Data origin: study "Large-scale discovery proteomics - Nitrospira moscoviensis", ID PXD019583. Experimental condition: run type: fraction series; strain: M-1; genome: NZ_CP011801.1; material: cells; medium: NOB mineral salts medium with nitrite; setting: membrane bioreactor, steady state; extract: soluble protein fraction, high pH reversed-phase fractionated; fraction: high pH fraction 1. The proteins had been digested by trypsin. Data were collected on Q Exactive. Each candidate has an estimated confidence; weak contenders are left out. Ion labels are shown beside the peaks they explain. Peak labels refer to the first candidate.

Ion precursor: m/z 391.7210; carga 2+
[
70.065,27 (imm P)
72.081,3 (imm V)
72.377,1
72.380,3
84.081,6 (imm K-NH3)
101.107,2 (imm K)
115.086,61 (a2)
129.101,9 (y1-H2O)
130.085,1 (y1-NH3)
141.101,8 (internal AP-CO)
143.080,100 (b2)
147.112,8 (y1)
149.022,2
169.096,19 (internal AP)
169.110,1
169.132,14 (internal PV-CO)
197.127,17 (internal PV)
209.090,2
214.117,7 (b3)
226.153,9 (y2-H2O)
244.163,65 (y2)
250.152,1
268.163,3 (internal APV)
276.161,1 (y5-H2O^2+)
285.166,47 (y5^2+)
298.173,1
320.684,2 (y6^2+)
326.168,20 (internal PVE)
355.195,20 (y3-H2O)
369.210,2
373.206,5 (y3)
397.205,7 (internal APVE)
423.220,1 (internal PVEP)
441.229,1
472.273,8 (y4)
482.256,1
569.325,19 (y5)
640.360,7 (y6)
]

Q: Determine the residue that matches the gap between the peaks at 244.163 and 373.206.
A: The spacing of 129.043 matches glutamate (E), whose residue mass is 129.043.

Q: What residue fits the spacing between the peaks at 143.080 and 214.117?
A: gap=71.037; residue=alanine (A); residue mass=71.037

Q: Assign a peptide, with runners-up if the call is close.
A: AAAPVEPK [secure]

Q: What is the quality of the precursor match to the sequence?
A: The deviation from the calculated m/z of 391.7240 is -7.6 ppm.

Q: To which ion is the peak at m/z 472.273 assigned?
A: m/z 472.273 is due to y4, that is, the last 4 residues (VEPK), charge 1+.

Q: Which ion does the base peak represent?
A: What appears at m/z 143.080 is b2, namely the first 2 residues (AA), charge 1+.

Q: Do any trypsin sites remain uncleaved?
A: Missed sites: 0.